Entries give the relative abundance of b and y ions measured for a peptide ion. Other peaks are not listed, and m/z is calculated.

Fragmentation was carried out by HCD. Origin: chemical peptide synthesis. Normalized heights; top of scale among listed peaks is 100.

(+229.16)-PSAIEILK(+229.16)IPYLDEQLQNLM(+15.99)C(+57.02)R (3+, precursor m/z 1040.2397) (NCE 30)
655.9260 : 50% [b8^2]
712.4681 : 100% [b9^2]
842.5261 : 10% [b11^2]
956.5816 : 30% [b13^2]
1695.7830 : 20% [y13]

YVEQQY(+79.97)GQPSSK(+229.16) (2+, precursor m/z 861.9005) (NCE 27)
263.1390 : 6% [b2]
376.2757 : 7% [y1]
392.1816 : 3% [b3]
463.3078 : 7% [y2]
520.2402 : 5% [b4]
550.3398 : 4% [y3]
602.2841 : 3% [y8^2]
647.3926 : 100% [y4]
648.2988 : 4% [b5]
666.3134 : 9% [y9^2]
730.8347 : 5% [y10^2]
775.4511 : 5% [y5]
832.4726 : 23% [y6]
891.3284 : 6% [b6]
1075.5022 : 13% [y7]
1076.4084 : 14% [b8]

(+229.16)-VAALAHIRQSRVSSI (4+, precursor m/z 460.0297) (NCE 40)
110.0706 : 27% [Imm-H]
132.1019 : 6% [y1]
219.1339 : 5% [y2]
329.2386 : 32% [b1]
394.8949 : 6% [y10^3]
396.7501 : 1% [b6^2]
397.2504 : 1% [b9^3]
400.2757 : 75% [b2]
466.7672 : 15% [y8^2]
471.3128 : 100% [b3]
478.2948 : 4% [b11^3]
523.3093 : 16% [y9^2]
531.3427 : 5% [b8^2]
540.3282 : 3% [b13^3]
561.3355 : 2% [y5]
569.3389 : 2% [b14^3]
584.3969 : 22% [b4]
591.8387 : 28% [y10^2]
627.3573 : 52% [y11^2]
648.3675 : 3% [y6]
655.4340 : 11% [b5]
683.8993 : 10% [y12^2]
719.4178 : 3% [y13^2]
754.9364 : 3% [y14^2]
776.4261 : 5% [y7]

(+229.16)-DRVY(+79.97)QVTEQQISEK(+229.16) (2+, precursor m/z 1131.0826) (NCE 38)
345.1971 : 17% [b1]
376.2757 : 100% [y1]
501.2982 : 16% [b2]
505.3183 : 28% [y2]
592.3503 : 73% [y3]
600.3667 : 4% [b3]
650.8104 : 4% [b8^2]
705.4344 : 26% [y4]
714.8397 : 7% [b9^2]
778.8690 : 11% [b10^2]
833.4930 : 14% [y5]
843.3964 : 3% [b4]
958.9877 : 38% [y13^2]
961.5516 : 15% [y6]
971.4549 : 5% [b5]
1070.5233 : 7% [b6]
1191.6418 : 12% [y8]
1290.7102 : 5% [y9]
1300.6136 : 8% [b8]
1418.7688 : 3% [y10]
1428.6721 : 5% [b9]
1556.7307 : 8% [b10]
1669.8148 : 4% [b11]
1760.8669 : 4% [y12]